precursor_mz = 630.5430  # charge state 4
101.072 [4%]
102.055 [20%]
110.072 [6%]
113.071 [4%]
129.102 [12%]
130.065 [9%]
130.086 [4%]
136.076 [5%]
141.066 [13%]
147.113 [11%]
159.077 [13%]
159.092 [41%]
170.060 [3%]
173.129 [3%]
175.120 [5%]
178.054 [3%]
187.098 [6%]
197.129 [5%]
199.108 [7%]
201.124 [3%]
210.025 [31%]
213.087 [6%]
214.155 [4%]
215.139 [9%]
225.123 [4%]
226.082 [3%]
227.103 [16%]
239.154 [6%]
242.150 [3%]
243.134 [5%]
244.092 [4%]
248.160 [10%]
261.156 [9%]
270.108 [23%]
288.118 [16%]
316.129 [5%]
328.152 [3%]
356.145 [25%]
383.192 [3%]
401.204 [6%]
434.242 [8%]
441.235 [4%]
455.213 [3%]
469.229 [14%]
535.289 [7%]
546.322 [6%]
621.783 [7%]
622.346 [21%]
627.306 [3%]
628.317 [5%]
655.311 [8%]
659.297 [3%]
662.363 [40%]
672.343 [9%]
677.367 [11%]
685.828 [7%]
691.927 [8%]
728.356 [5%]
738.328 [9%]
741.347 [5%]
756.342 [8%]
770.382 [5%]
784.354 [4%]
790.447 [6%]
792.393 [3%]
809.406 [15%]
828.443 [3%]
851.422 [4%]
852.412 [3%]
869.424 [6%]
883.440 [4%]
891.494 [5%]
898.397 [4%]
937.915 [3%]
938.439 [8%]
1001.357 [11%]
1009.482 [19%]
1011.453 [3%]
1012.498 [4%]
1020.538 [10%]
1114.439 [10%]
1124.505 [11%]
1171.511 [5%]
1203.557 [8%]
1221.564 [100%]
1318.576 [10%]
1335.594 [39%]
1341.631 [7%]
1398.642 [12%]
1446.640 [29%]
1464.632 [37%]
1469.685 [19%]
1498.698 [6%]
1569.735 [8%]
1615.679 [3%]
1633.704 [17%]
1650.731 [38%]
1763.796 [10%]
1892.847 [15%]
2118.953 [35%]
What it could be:
#1 GTELPEELWENPDAEHHTWTK, secure, 99%
Mass error: +1.1 ppm
Backbone bonds with an ion: 19 of 20
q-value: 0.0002
Protein match: Elongation factor 1-gamma family protein (ACA1_268910, L8H2Q1)
Location: 353-373
Precursor neutral mass: 2518.143 Da
Order not fixed by the main ion series: G1-T2
Labelled peaks: [(102.055, "immonium E"), (110.072, "immonium H"), (129.102, "y1-H2O"), (130.086, "y1-NH3"), (141.066, "b2-H2O"), (147.113, "y1"), (159.077, "b2"), (159.092, "immonium W"), (199.108, "internal-PE-CO"), (213.087, "internal-PD"), (215.139, "internal-EL-CO"), (225.123, "internal-EL-H2O"), (226.082, "internal-EN-H2O"), (227.103, "internal-PE"), (243.134, "internal-EL"), (244.092, "internal-EN"), (248.160, "y2"), (270.108, "b3-H2O"), (288.118, "b3"), (316.129, "internal-WE"), (356.145, "internal-PEE"), (383.192, "b4-H2O"), (401.204, "b4"), (434.242, "y3"), (441.235, "internal-TELP"), (469.229, "internal-ELPE"), (535.289, "y4"), (627.306, "b6"), (655.311, "y5-NH3"), (659.297, "y11-H2O++"), (672.343, "y5"), (738.328, "b7-H2O"), (756.342, "b7"), (784.354, "internal-PEELWE"), (792.393, "y6-NH3"), (809.406, "y6"), (851.422, "b8-H2O"), (869.424, "b8"), (937.915, "y15-H2O++"), (938.439, "y7"), (1009.482, "y8"), (1011.453, "y16++"), (1124.505, "y9"), (1203.557, "y10-H2O"), (1221.564, "y10"), (1318.576, "y11-NH3"), (1335.594, "y11"), (1446.640, "y12-H2O"), (1464.632, "y12"), (1633.704, "y13-NH3"), (1650.731, "y13"), (1763.796, "y14"), (1892.847, "y15"), (2118.953, "y17")]
Further peaks fit a co-eluting peptide: KIGC(cam)PGHEEYAVGALAQDGSVELEHDTLR [z=5] - y1 175.120, y6 770.382, b12 1341.631, b13 1398.642, b14 1469.685

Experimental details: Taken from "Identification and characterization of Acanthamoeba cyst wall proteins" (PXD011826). Organism(s): Acanthamoeba castellanii str. Neff. Recorded for this sample: strain: Neff; material: purified mature cyst walls. Proteins were cut into peptides with trypsin.